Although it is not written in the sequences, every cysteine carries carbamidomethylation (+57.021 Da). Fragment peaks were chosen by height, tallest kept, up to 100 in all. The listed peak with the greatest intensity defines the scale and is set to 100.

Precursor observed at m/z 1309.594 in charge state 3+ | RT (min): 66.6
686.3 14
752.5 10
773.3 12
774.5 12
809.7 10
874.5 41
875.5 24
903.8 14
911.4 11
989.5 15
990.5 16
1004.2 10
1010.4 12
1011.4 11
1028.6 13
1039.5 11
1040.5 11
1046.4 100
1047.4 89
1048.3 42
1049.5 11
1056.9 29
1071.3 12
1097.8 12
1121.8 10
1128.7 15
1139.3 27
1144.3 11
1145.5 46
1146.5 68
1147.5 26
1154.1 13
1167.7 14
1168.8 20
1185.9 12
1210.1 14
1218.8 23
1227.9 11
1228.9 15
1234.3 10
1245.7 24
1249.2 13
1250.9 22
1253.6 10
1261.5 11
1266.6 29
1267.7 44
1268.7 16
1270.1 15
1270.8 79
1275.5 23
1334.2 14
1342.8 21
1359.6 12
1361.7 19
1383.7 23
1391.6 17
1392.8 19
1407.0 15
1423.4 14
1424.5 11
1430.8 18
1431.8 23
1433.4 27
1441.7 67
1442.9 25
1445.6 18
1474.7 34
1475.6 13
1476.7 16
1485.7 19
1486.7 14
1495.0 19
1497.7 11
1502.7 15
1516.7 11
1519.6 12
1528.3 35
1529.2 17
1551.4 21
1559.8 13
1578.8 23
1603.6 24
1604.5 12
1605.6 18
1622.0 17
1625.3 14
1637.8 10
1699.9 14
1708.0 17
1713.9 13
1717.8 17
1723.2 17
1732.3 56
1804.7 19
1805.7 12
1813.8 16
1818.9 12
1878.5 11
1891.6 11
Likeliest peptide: TPEELRAIEQVYEEEYGSSLEDDVVGDTSGYYQR
Est. probability: 90%
Monoisotopic mass: 3925.7654 Da
Matched intensity: 20%
Bond coverage: 12 of 33
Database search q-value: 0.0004
Source protein: Annexin A5 (ANXA5, P81287)
Species: Bos taurus
Observed mass: 3925.760 Da
Order not shown by the fragments: T1-E9, Q10-V11, Y12-Y16, G17-L20, D23-V24, G30-R34
Explained peaks:
y5 686.3
y6 773.3
y7 874.5
y8 989.5
y9 1046.4
y10 1145.5
y12 1359.6
y13 1474.7
y14 1603.6
b9 1039.5
b11 1266.6
b16++ 990.5
b24++ 1391.6
y7 iso1 875.5
y13 iso1 1475.6
y14 iso1 1604.5

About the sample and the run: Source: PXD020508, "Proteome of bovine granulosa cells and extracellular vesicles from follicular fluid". Taxon: Bos taurus. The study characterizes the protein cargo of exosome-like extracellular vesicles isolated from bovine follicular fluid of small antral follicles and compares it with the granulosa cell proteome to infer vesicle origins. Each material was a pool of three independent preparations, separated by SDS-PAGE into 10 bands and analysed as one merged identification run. Peptides were produced with trypsin as the protease. Mass spectrometer: LTQ Orbitrap Velos. Low-resolution MS/MS; allow 0.5 m/z on fragment masses.